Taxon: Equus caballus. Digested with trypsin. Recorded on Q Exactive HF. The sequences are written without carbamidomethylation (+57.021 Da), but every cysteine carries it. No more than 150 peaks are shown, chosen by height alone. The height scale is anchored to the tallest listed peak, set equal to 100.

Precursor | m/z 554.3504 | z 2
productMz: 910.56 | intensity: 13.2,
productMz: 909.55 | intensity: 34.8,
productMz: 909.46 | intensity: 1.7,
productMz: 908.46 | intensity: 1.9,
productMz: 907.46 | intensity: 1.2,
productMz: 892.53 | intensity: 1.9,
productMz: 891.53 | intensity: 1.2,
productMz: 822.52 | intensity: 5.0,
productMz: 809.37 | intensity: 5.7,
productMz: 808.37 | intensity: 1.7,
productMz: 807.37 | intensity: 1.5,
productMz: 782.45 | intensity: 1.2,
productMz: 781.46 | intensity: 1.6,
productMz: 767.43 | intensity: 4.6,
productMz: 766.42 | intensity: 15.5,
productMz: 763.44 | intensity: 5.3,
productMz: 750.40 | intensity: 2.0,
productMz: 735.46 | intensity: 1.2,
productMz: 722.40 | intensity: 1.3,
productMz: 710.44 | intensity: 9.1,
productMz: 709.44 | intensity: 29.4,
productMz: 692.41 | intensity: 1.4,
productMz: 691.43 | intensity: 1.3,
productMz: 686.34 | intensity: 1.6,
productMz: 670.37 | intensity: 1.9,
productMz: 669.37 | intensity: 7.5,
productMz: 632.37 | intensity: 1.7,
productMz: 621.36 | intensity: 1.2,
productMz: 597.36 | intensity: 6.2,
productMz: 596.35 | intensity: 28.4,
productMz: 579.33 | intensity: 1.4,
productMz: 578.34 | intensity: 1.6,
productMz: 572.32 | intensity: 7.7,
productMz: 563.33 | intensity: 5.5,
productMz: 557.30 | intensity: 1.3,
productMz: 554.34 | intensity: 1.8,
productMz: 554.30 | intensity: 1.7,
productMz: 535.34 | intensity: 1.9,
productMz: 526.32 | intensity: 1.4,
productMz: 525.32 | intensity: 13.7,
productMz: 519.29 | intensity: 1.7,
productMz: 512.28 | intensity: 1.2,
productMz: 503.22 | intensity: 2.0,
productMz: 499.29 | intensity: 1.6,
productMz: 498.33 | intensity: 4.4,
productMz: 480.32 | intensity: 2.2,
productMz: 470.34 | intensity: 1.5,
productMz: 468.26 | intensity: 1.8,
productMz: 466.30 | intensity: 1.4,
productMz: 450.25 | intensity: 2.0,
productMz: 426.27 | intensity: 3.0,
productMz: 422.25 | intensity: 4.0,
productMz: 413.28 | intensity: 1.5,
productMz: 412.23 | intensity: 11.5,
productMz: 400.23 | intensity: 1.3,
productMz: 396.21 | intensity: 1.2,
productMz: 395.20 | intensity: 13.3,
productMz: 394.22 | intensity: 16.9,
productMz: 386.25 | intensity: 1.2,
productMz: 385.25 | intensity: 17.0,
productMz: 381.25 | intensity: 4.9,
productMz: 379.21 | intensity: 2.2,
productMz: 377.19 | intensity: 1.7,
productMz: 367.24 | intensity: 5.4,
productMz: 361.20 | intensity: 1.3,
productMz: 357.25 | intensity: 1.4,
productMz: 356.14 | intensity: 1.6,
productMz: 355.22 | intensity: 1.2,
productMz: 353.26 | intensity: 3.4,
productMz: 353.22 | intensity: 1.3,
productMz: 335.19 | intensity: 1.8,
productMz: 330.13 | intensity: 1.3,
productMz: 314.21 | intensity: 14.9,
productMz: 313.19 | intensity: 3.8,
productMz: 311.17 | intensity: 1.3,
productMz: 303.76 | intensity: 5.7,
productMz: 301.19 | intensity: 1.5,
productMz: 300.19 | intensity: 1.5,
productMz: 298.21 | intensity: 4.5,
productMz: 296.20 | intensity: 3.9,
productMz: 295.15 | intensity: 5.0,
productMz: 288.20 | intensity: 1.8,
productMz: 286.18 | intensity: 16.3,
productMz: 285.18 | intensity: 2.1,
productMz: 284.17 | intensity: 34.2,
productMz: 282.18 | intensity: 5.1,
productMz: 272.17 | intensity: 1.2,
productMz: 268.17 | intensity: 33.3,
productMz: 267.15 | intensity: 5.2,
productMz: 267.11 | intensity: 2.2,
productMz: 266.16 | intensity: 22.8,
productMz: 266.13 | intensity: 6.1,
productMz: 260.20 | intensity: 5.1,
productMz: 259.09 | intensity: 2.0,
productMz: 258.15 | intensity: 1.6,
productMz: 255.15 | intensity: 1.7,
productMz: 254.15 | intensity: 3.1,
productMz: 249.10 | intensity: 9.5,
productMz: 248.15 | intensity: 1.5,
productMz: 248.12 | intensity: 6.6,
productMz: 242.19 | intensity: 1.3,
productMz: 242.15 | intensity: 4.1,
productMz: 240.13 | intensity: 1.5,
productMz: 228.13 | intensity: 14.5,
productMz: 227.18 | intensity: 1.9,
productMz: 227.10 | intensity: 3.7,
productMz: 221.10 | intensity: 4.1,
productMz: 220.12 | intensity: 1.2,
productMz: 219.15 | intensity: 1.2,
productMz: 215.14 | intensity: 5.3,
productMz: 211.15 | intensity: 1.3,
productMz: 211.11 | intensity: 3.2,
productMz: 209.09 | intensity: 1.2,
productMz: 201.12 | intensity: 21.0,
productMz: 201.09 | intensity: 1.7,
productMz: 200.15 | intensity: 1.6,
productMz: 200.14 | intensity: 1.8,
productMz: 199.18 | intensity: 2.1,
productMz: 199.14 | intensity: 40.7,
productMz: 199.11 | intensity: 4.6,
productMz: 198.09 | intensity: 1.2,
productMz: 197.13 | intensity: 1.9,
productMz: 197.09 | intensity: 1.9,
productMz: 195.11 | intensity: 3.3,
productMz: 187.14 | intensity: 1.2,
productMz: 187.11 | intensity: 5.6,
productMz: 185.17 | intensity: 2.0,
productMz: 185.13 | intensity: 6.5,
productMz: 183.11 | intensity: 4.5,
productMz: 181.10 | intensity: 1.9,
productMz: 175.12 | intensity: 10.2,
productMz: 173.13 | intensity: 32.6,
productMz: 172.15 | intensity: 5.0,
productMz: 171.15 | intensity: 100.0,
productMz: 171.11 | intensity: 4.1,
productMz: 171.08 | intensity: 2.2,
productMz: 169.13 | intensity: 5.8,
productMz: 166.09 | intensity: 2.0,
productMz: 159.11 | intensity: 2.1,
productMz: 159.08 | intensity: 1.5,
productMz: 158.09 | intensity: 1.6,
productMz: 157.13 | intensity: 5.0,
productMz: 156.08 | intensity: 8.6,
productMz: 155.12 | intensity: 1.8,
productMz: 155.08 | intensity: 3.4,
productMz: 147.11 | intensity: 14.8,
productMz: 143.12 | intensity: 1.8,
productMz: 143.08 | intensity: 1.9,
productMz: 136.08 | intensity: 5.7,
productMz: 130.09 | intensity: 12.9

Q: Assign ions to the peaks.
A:
147.11	y1 +K
284.17	y2 +H
412.23	y3 +Q
525.32	y4 +I
596.35	y5 +A
709.44	y6 +L
355.22	y6++
822.52	y7 +I
909.55	y8 +S
199.14	b2 +VV
286.18	b3 +S
130.09	y1-NH3
266.16	y2-H2O
394.22	y3-H2O
395.20	y3-NH3
579.33	y5-NH3
692.41	y6-NH3
892.53	y8-NH3
268.17	b3-H2O
381.25	b4-H2O
171.15	a2
157.13	int LA-CO
159.11	int VS-CO
173.13	int SI-CO
183.11	int SI-H2O
185.13	int LA
187.11	int VS
199.18	int IL-CO
201.12	int SI
227.18	int IL
242.15	int IQ
266.13	int QH
282.18	int VSI-H2O
296.20	int SIL-H2O
298.21	int ILA
300.19	int VSI
313.19	int AIQ
314.21	int SIL
379.21	int IQH
385.25	int SILA
413.28	int VSIL
426.27	int LAIQ
450.25	int AIQH
172.15	a2 iso1
200.15	b2 iso1
285.18	y2 iso1
386.25	int SILA iso1
396.21	y3-NH3 iso1
526.32	y4 iso1
597.36	y5 iso1
710.44	y6 iso1
910.56	y8 iso1

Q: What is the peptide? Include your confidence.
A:
- VVSILAIQHK	99%